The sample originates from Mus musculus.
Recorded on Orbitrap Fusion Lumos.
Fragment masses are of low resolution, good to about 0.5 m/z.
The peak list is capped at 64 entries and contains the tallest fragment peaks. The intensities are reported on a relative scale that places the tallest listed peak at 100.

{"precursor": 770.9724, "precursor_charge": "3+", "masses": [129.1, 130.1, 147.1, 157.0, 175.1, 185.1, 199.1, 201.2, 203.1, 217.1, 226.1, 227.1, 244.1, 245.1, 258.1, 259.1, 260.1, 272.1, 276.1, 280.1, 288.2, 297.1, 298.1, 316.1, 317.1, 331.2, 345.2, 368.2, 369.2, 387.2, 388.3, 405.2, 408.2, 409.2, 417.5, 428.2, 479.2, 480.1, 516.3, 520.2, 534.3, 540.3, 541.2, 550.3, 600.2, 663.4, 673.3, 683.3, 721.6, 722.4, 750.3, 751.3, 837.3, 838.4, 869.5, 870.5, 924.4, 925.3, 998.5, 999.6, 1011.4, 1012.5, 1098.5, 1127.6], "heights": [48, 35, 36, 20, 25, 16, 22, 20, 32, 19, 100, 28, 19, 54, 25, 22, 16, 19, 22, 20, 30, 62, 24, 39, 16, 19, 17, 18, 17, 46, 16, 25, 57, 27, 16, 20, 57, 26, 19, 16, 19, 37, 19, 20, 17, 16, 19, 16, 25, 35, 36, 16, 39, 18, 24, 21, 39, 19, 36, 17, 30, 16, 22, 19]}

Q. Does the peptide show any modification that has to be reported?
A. Yes, modified as follows: ammonia loss on the N-terminus.

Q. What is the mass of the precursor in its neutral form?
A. Applying (m/z − 1.00728) × 3 yields 2309.895 Da.

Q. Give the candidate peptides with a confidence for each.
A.
1) [Ammonia-loss]-QAPQAAGDSSSDSDSSSSEEEEK (secure)

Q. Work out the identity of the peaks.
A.
  147.1 y1
  276.1 y2
  405.2 y3
  203.1 y3 2+
  534.3 y4
  663.4 y5
  750.3 y6
  837.3 y7
  924.4 y8
  1011.4 y9
  280.1 b3
  408.2 b4
  479.2 b5
  550.3 b6
  722.4 b8
  1098.5 b12
  129.1 y1-H2O
  258.1 y2-H2O
  387.2 y3-H2O
  516.3 y4-H2O
  388.3 y3-H2O isotope
  751.3 y6 isotope
  838.4 y7 isotope
  925.3 y8 isotope
  1012.5 y9 isotope

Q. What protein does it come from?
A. Nucleolar and coiled-body phosphoprotein 1 (Nolc1, E9Q5C9), residues 465 to 487.

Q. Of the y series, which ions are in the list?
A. y1, y2, y3, y4, y5, y6, y7, y8 and y9.

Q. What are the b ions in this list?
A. b3, b4, b5, b6, b8 and b12.